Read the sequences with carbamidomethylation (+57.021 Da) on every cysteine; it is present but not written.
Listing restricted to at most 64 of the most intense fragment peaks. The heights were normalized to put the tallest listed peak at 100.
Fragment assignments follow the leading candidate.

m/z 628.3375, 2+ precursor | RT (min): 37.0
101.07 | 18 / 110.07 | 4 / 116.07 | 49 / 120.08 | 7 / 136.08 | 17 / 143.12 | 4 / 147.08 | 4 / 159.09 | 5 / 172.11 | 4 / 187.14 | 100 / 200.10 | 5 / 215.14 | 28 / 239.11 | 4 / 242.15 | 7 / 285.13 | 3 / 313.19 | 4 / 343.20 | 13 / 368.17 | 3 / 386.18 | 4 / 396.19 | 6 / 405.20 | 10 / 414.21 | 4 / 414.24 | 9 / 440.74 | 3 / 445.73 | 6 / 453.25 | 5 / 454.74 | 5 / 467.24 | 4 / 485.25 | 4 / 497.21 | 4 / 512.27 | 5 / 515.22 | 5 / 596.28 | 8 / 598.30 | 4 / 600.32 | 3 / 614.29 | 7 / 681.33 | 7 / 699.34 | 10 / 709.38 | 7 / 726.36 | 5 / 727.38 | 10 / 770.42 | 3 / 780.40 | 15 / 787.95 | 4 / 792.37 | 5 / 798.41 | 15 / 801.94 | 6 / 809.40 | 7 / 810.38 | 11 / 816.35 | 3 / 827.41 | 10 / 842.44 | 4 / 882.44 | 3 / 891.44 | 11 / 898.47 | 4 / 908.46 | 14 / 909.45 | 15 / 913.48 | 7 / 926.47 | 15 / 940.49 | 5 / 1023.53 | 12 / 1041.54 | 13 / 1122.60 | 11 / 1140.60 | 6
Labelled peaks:
116.07  y1
453.25  y4
600.32  y5
842.44  y7
913.48  y8
215.14  b2
343.20  b3
414.24  b4
940.49  b8
1041.54  b9
1140.60  b10
1023.53  b9-H2O
512.27  b9-H2O 2+
1122.60  b10-H2O
187.14  a2
172.11  internal-QA-CO
200.10  internal-QA
239.11  internal-HT
242.15  internal-LQ
285.13  internal-FH
313.19  internal-LQA
368.17  internal-FHT-H2O
386.18  internal-FHT
485.25  internal-FHTV
515.22  internal-EFHT
101.07  imm. Q
110.07  imm. H
120.08  imm. F
Match: TLQALEFHTVP [almost certain, 99%]
Modifications: none | Monoisotopic mass: 1254.6608 Da | Share of listed intensity explained: 56% | Bond coverage: 8 of 10 | Source protein: Galectin-3-binding protein (LGALS3BP, Q08380) | Position in protein: 377-387 | Organism: Homo sapiens | Precursor neutral mass: 1254.660 Da | Termini: one end was not made by the enzyme | Order not fixed by the main ion series: T1-L2, L5-E6

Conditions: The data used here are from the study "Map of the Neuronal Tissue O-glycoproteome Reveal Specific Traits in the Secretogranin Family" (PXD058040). The sample material stems from Homo sapiens. Experimental condition: strain: SH-SY5Y; material: conditioned culture medium (secretome); genotype: wild type; medium: serum-free RPMI. The proteins underwent trypsin digestion. Spectra from Orbitrap Fusion, fragmentation method HCD.